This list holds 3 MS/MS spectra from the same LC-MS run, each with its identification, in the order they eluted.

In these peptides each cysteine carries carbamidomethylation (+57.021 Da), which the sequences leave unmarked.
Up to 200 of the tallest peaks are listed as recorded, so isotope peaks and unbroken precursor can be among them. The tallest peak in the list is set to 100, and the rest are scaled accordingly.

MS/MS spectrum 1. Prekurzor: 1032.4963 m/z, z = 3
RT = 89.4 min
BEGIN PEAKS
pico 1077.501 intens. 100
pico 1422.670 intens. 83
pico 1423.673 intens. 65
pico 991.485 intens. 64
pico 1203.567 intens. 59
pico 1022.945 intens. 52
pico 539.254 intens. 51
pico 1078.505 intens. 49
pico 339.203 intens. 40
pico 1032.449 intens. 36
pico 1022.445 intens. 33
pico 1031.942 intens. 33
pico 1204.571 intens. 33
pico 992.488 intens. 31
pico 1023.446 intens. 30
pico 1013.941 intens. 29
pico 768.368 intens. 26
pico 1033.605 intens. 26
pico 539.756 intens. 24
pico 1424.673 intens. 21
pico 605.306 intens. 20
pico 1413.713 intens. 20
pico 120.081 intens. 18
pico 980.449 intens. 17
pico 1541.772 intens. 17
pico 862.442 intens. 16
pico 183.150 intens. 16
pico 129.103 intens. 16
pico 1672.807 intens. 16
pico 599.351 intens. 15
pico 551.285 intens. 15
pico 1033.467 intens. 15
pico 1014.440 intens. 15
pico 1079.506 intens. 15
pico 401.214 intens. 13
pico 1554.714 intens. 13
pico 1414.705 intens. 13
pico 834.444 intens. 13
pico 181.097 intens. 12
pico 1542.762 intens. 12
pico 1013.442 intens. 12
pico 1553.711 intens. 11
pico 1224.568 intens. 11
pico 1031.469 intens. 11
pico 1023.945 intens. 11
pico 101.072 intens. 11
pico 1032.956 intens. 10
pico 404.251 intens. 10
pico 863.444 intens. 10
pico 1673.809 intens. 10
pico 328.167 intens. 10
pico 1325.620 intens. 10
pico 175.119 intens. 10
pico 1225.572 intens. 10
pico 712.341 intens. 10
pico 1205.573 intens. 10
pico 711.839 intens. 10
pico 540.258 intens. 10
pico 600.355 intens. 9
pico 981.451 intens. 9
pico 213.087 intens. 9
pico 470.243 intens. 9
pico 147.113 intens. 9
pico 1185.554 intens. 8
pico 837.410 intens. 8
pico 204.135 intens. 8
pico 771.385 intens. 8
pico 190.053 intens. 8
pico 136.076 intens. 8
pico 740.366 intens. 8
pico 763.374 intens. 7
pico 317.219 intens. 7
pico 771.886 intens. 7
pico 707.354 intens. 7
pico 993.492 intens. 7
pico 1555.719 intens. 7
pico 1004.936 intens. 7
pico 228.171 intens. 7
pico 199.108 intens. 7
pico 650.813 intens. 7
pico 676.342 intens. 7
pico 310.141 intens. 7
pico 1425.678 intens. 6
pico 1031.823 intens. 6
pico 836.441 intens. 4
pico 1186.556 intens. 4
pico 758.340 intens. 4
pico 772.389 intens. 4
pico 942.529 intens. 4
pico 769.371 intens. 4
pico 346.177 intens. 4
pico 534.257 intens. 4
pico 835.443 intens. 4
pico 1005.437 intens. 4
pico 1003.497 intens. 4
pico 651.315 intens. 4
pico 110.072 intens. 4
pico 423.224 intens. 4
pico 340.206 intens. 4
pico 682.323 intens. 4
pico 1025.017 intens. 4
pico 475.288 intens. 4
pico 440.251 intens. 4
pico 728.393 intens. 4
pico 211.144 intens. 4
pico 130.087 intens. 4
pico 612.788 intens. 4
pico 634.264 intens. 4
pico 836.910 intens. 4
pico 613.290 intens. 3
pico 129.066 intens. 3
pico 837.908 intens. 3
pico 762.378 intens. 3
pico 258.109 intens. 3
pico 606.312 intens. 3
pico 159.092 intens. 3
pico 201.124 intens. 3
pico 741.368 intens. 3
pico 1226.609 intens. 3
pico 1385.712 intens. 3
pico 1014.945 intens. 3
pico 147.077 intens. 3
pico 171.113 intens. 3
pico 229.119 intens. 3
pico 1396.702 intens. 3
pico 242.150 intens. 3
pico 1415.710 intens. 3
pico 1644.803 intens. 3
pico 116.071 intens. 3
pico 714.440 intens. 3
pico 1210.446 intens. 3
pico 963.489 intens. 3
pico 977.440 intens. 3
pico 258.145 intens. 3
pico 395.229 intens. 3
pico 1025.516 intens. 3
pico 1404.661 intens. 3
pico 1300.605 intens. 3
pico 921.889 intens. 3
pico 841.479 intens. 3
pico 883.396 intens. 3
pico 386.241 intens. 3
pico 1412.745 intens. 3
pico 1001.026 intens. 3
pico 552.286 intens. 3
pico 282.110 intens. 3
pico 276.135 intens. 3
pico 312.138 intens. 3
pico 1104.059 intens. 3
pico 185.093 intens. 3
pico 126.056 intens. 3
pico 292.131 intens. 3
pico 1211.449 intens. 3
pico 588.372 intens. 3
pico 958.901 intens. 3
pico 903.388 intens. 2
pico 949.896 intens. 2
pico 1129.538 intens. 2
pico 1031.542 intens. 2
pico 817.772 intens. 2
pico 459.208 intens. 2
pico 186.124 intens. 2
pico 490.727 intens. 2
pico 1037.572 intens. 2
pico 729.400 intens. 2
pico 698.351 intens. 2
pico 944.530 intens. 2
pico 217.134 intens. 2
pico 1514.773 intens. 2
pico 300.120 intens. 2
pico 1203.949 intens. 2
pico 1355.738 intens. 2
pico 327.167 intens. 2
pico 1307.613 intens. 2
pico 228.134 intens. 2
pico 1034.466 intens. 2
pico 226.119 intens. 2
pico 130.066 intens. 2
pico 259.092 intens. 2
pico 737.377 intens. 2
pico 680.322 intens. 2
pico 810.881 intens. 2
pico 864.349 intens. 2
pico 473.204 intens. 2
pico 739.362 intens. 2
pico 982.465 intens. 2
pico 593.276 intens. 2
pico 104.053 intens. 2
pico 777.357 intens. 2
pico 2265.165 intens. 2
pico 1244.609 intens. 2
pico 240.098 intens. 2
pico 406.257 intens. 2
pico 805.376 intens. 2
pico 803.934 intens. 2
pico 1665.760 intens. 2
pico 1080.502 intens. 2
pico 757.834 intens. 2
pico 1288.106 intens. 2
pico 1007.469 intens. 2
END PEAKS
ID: RYLGDASVEPDPLQMPTFPPDYGFPER selected as M+1
Confidence: probable, 90%
Other contenders: n/a
Mods: none; Elemental formula: C141H204N34O43S; Calculated monoisotopic mass: 3093.4542 Da
Ion assignments: 175.12 -> y1, 401.21 -> y3, 768.37 -> y6, 883.40 -> y7, 980.45 -> y8, 490.73 -> y8^2, 1077.50 -> y9, 539.25 -> y9^2, 1224.57 -> y10, 612.79 -> y10^2, 1325.62 -> y11, 1422.67 -> y12, 711.84 -> y12^2, 1553.71 -> y13, 777.36 -> y13^2, 217.13 -> b3^2, 605.31 -> b5, 676.34 -> b6, 763.37 -> b7, 862.44 -> b8, 991.49 -> b9, 1203.57 -> b11, 650.81 -> b12^2, 1413.71 -> b13, 707.35 -> b13^2, 1541.77 -> b14, 771.39 -> b14^2, 1672.81 -> b15, 836.91 -> b15^2, 1307.61 -> y11-18, 1404.66 -> y12-18, 1185.55 -> b11-18, 593.28 -> b11-18^2, 698.35 -> b13-18^2, 762.38 -> b14-18^2, 834.44 -> a8, 963.49 -> a9, 1385.71 -> a13, 1644.80 -> a15, 171.11 -> internal LG, 181.10 -> internal PT-18, 183.15 -> internal PL-28, 185.09 -> internal PD-28, 199.11 -> internal PT, 201.12 -> internal VE-28, 211.14 -> internal PL, 213.09 -> internal PD, 229.12 -> internal VE, 242.15 -> internal LQ, 258.15 -> internal ASV, 310.14 -> internal PDP, 328.17 -> internal PTF-18, 339.20 -> internal PLQ, 346.18 -> internal PTF, 423.22 -> internal PDPL, 470.24 -> internal PLQM, 473.20 -> internal PPDY, 551.29 -> internal PDPLQ, 682.32 -> internal PDPLQM, 101.07 -> imm Q, 104.05 -> imm M, 120.08 -> imm F, 136.08 -> imm Y, 340.21 -> internal PLQ isotope, 539.76 -> y9^2 isotope, 540.26 -> y9^2 2nd isotope, 552.29 -> internal PDPLQ isotope, 606.31 -> b5 isotope, 613.29 -> y10^2 isotope, 651.32 -> b12^2 isotope, 712.34 -> y12^2 isotope, 769.37 -> y6 isotope, 771.89 -> b14^2 isotope, 772.39 -> b14^2 2nd isotope, 835.44 -> a8 isotope, 837.41 -> b15^2 isotope, 837.91 -> b15^2 2nd isotope, 863.44 -> b8 isotope, 981.45 -> y8 isotope, 992.49 -> b9 isotope, 993.49 -> b9 2nd isotope, 1078.51 -> y9 isotope, 1079.51 -> y9 2nd isotope, 1080.50 -> y9 3rd isotope, 1186.56 -> b11-18 isotope, 1204.57 -> b11 isotope, 1205.57 -> b11 2nd isotope, 1225.57 -> y10 isotope, 1414.71 -> b13 isotope, 1415.71 -> b13 2nd isotope, 1423.67 -> y12 isotope, 1424.67 -> y12 2nd isotope, 1425.68 -> y12 3rd isotope, 1542.76 -> b14 isotope, 1554.71 -> y13 isotope, 1555.72 -> y13 2nd isotope, 1673.81 -> b15 isotope

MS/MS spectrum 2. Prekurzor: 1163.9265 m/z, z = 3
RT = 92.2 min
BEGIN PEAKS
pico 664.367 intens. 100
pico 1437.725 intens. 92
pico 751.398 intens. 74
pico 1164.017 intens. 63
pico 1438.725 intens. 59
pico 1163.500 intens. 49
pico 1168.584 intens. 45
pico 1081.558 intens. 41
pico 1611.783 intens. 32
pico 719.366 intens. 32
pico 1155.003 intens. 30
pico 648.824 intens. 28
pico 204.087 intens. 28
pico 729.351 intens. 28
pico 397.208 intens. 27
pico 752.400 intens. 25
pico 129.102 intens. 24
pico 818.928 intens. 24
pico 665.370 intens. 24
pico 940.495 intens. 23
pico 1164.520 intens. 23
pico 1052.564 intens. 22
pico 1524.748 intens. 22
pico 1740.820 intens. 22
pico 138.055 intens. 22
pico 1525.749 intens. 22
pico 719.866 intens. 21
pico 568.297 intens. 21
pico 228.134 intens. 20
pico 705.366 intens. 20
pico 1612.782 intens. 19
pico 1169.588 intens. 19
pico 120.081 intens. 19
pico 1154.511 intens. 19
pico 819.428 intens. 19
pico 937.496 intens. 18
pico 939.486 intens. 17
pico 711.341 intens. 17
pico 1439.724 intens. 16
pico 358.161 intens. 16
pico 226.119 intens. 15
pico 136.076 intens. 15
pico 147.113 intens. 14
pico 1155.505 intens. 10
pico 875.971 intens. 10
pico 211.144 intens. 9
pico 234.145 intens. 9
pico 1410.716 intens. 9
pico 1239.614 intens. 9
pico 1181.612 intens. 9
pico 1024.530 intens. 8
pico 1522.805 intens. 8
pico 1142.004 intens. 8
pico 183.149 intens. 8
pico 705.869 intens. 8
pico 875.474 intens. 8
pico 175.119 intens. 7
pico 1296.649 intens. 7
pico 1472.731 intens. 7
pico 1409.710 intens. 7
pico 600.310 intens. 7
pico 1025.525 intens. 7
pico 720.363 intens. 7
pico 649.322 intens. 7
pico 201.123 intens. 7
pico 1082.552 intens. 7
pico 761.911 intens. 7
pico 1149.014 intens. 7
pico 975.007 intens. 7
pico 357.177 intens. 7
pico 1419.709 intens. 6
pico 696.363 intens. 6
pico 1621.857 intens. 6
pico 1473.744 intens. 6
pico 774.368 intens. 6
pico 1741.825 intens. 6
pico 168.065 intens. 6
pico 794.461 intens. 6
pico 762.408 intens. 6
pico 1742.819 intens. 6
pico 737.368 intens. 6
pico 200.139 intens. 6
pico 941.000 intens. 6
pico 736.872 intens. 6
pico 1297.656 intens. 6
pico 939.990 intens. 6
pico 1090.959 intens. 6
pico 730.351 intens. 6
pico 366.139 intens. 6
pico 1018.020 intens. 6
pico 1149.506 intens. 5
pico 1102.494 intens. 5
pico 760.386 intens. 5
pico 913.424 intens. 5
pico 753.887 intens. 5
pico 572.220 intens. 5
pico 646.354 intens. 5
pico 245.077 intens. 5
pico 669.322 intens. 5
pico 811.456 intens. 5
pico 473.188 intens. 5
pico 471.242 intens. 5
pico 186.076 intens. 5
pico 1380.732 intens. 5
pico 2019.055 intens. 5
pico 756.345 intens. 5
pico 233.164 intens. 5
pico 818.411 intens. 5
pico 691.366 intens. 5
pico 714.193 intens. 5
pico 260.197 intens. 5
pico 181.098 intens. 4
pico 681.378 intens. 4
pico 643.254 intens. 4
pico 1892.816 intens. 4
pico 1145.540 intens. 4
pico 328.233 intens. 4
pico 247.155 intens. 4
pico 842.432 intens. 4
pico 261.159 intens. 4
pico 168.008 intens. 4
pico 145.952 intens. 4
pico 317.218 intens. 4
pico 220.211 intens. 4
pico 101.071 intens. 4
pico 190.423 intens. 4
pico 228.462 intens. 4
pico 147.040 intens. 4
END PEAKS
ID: DKNNKEPIIEDILNLESSPTASGSSVSPGLYSK
Confidence: confident, 99%
Other contenders: n/a
Mods: none; Elemental formula: C150H245N39O56; Calculated monoisotopic mass: 3488.7522 Da
Ion assignments: 147.11 -> y1, 234.15 -> y2, 397.21 -> y3, 664.37 -> y6, 751.40 -> y7, 937.50 -> y9, 1024.53 -> y10, 1081.56 -> y11, 1168.58 -> y12, 1239.61 -> y13, 1437.73 -> y15, 719.37 -> y15^2, 1524.75 -> y16, 1611.78 -> y17, 1740.82 -> y18, 600.31 -> b5, 729.35 -> b6, 939.49 -> b8, 1052.56 -> b9, 1181.61 -> b10, 1296.65 -> b11, 648.82 -> b11^2, 1409.71 -> b12, 705.37 -> b12^2, 1522.81 -> b13, 761.91 -> b13^2, 818.93 -> b14^2, 875.47 -> b15^2, 129.10 -> y1-18, 646.35 -> y6-18, 1419.71 -> y15-18, 226.12 -> b2-18, 711.34 -> b6-18, 696.36 -> b12-18^2, 975.01 -> b17-17^2, 1018.02 -> b18-18^2, 183.15 -> internal PI-28, 200.14 -> internal LN-28, 211.14 -> internal PI, 228.13 -> internal LN, 245.08 -> internal ED, 357.18 -> internal NLE, 358.16 -> internal IED, 471.24 -> internal IIED, 568.30 -> internal PIIED, 681.38 -> internal PIIEDI, 136.08 -> imm Y, 649.32 -> b11^2 isotope, 665.37 -> y6 isotope, 705.87 -> b12^2 isotope, 719.87 -> y15^2 isotope, 720.36 -> y15^2 2nd isotope, 730.35 -> b6 isotope, 752.40 -> y7 isotope, 762.41 -> b13^2 isotope, 819.43 -> b14^2 isotope, 875.97 -> b15^2 isotope, 1025.53 -> y10 isotope, 1169.59 -> y12 isotope, 1297.66 -> b11 isotope, 1410.72 -> b12 isotope, 1438.73 -> y15 isotope, 1439.72 -> y15 2nd isotope, 1525.75 -> y16 isotope, 1612.78 -> y17 isotope, 1741.83 -> y18 isotope, 1742.82 -> y18 2nd isotope

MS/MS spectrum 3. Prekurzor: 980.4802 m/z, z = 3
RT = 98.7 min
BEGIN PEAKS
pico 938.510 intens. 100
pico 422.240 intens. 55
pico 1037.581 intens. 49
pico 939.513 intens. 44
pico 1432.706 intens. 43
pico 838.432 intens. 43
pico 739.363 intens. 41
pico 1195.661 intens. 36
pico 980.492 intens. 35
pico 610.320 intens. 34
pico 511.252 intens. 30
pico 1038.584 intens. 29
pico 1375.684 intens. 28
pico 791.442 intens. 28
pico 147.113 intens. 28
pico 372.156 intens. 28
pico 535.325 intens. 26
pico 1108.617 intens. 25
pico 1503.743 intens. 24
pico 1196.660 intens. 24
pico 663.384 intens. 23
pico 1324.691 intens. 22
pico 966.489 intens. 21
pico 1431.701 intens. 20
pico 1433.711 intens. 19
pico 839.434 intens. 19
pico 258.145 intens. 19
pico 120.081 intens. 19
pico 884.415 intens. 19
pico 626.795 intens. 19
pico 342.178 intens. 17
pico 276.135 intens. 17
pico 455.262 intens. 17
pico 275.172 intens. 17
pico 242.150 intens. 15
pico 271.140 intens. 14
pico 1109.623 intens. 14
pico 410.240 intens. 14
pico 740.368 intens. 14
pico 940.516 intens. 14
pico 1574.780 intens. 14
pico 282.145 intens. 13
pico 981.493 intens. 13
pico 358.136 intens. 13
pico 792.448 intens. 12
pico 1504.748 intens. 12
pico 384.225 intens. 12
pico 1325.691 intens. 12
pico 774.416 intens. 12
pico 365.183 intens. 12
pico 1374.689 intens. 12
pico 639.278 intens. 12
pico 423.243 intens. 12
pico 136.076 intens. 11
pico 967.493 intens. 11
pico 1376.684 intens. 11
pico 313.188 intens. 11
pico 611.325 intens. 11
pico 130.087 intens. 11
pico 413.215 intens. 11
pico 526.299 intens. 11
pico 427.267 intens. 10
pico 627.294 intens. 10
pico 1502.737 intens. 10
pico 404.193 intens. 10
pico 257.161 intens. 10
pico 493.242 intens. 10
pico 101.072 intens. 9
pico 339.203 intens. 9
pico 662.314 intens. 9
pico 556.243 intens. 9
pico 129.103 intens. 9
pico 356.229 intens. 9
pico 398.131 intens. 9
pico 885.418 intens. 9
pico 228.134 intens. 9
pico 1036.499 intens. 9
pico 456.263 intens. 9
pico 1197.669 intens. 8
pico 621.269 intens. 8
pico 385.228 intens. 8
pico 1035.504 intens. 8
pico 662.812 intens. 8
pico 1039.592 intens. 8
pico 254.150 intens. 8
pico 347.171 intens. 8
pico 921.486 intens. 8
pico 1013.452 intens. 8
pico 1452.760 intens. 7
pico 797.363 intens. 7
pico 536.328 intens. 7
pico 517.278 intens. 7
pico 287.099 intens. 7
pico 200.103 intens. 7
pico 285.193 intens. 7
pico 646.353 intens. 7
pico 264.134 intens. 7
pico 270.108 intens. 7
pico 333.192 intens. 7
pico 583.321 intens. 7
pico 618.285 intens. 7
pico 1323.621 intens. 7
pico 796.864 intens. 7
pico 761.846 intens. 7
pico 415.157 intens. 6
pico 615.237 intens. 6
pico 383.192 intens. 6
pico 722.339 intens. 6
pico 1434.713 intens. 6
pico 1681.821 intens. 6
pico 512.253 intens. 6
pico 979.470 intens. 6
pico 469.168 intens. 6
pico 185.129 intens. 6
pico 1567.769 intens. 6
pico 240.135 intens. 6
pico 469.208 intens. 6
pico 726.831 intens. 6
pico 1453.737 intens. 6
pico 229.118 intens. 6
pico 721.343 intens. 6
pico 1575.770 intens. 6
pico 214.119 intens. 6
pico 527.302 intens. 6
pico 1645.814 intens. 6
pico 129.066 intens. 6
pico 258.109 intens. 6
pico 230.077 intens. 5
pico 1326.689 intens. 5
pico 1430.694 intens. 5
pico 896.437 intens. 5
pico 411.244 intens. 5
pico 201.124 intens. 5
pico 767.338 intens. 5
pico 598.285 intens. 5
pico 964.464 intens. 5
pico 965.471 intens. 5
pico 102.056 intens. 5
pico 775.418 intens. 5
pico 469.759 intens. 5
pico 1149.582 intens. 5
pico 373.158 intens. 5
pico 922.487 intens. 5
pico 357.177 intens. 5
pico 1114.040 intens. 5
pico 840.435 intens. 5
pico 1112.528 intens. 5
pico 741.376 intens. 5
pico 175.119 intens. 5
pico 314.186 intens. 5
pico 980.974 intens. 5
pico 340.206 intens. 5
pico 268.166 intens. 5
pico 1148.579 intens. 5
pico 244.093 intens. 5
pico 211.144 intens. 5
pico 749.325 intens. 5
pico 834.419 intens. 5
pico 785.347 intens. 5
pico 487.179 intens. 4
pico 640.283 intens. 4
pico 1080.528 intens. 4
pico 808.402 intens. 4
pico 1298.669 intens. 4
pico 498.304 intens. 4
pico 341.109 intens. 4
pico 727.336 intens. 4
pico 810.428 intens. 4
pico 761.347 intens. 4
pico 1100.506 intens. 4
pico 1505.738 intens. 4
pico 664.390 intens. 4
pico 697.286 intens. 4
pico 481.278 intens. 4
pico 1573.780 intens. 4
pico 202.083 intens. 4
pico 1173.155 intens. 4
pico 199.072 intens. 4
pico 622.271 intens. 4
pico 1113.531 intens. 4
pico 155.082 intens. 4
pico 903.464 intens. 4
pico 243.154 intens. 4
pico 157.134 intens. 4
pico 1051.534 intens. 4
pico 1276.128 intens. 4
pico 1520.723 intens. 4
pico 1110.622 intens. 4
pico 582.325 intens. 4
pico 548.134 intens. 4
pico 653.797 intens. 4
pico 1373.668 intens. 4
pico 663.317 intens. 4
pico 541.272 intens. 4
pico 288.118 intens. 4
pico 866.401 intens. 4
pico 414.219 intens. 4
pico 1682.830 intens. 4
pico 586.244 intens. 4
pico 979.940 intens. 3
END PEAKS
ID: QYPPSTQVEVQNDGAESAVFQQLFQK selected as M+1
Confidence: probable, 90%
Other contenders: n/a
Mods: none; Elemental formula: C130H196N34O44; Calculated monoisotopic mass: 2937.4145 Da
Ion assignments: 147.11 -> y1, 275.17 -> y2, 422.24 -> y3, 535.33 -> y4, 268.17 -> y4^2, 663.38 -> y5, 791.44 -> y6, 938.51 -> y7, 469.76 -> y7^2, 1037.58 -> y8, 1108.62 -> y9, 1324.69 -> y11, 1452.76 -> y13, 1567.77 -> y14, 1681.82 -> y15, 129.10 -> y1-18, 130.09 -> y1-17, 257.16 -> y2-18, 258.15 -> y2-17, 646.35 -> y5-17, 774.42 -> y6-17, 921.49 -> y7-17, 896.44 -> y16-18^2, 372.16 -> b3-17, 469.21 -> b4-17, 556.24 -> b5-17, 785.35 -> b7-17, 884.42 -> b8-17, 1013.45 -> b9-17, 1112.53 -> b10-17, 101.07 -> a1, 264.13 -> a2, 129.07 -> internal GA, 201.12 -> internal VE-28, 202.08 -> internal ND-28, 228.13 -> internal QV, 229.12 -> internal VE, 230.08 -> internal ND, 242.15 -> internal QL, 244.09 -> internal DGA, 258.11 -> internal GAE, 270.11 -> internal AES-18, 276.14 -> internal FQ, 282.15 -> internal PPS, 287.10 -> internal NDG, 288.12 -> internal AES, 342.18 -> internal VQN, 357.18 -> internal QVE, 358.14 -> internal QND, 383.19 -> internal PPST, 404.19 -> internal FQQ, 415.16 -> internal QNDG, 511.25 -> internal PPSTQ, 517.28 -> internal FQQL, 610.32 -> internal PPSTQV, 102.06 -> imm E, 120.08 -> imm F, 136.08 -> imm Y, 243.15 -> internal QL isotope, 373.16 -> b3-17 isotope, 423.24 -> y3 isotope, 512.25 -> internal PPSTQ isotope, 536.33 -> y4 isotope, 611.33 -> internal PPSTQV isotope, 664.39 -> y5 isotope, 775.42 -> y6-17 isotope, 792.45 -> y6 isotope, 885.42 -> b8-17 isotope, 922.49 -> y7-17 isotope, 939.51 -> y7 isotope, 940.52 -> y7 2nd isotope, 1038.58 -> y8 isotope, 1039.59 -> y8 2nd isotope, 1109.62 -> y9 isotope, 1110.62 -> y9 2nd isotope, 1113.53 -> b10-17 isotope, 1325.69 -> y11 isotope, 1326.69 -> y11 2nd isotope, 1682.83 -> y15 isotope

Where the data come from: The sample was sourced from Homo sapiens. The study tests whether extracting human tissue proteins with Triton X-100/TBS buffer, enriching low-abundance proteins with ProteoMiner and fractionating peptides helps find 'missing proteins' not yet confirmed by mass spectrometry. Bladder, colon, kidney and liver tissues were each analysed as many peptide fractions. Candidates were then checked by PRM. Sample conditions: material: kidney tissue; method: LC-MS/MS, Q Exactive HF. Proteolysis was carried out with trypsin. Fragmentation method: HCD.